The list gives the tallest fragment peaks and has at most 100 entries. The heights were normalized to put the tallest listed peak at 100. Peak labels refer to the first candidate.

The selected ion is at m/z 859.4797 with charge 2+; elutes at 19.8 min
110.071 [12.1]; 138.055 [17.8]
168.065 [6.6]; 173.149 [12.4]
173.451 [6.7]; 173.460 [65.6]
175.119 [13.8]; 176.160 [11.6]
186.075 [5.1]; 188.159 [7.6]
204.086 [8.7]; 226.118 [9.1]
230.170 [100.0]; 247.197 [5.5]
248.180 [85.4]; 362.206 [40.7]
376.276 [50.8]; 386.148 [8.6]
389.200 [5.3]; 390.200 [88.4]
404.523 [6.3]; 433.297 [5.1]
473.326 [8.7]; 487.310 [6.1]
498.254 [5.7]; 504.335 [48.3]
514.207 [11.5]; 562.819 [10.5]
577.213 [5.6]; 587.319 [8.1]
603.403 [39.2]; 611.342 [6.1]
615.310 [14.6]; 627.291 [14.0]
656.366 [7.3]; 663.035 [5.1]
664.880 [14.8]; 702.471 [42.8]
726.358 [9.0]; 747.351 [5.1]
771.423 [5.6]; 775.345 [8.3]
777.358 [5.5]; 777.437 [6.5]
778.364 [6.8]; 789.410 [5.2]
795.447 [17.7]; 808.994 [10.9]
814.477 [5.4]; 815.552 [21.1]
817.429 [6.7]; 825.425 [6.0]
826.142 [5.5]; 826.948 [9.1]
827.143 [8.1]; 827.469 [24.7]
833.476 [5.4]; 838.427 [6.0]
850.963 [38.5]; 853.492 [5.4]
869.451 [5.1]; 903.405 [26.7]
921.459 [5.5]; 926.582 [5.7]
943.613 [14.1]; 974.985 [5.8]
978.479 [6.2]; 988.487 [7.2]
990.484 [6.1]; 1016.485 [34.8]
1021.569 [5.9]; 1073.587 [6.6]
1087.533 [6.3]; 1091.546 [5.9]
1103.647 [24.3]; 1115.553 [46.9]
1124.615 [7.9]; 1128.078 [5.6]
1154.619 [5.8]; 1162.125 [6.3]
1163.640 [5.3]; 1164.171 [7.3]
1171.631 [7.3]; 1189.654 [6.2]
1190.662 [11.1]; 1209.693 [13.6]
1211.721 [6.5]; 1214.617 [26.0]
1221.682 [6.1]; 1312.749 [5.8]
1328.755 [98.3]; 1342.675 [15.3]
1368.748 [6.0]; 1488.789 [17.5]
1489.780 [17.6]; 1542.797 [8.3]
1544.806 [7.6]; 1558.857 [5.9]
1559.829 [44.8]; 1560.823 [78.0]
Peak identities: 376.276 is y1 +K[TMT6plex], 504.335 is y2 +Q, 603.403 is y3 +V, 702.471 is y4 +V, 815.552 is y5 +I, 943.613 is y6 +Q, 1103.647 is y7 +C[Carbamidomethyl], 1328.755 is y9 +PQ, 664.880 is y9++, 390.200 is b1 +[TMT6plex]-C[Carbamidomethyl], 615.310 is b3 +PQ, 775.345 is b4 +C[Carbamidomethyl], 903.405 is b5 +Q, 1016.485 is b6 +I, 1115.553 is b7 +V, 1214.617 is b8 +V, 1342.675 is b9 +Q, 487.310 is y2-NH3, 926.582 is y6-NH3, 656.366 is y9-NH3++, 362.206 is a1, 587.319 is a3, 747.351 is a4, 988.487 is a6, 850.963 is precursor-NH3++, 226.118 is int. PQ, 386.148 is int. PQC[Carbamidomethyl], 514.207 is int. PQC[Carbamidomethyl]Q, 627.291 is int. PQC[Carbamidomethyl]QI, 726.358 is int. PQC[Carbamidomethyl]QIV, 230.170 is intact tag
First choice: [TMT6plex]-C[Carbamidomethyl]PQC[Carbamidomethyl]QIVVQK[TMT6plex]
Match confidence: confident, 99%
Mods: a TMT 6/10/11-plex tag on the N-terminus, carbamidomethylation on C1, carbamidomethylation on C4 and a TMT 6/10/11-plex tag on K10; Calculated monoisotopic mass: 1716.9421 Da; Backbone bonds with an ion: 8 of 9; Protein: RanBP-type and C3HC4-type zinc finger-containing protein 1 (RBCK1, Q9BYM8); Protein positions: 447-456; Taxon: Homo sapiens; Precursor neutral mass: 1716.945 Da

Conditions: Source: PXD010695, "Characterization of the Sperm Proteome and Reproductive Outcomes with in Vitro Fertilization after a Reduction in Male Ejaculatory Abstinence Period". The sample was sourced from Homo sapiens. Proteins were proteolysed with trypsin. Tandem mass spectra were obtained on Orbitrap Fusion by means of HCD fragmentation.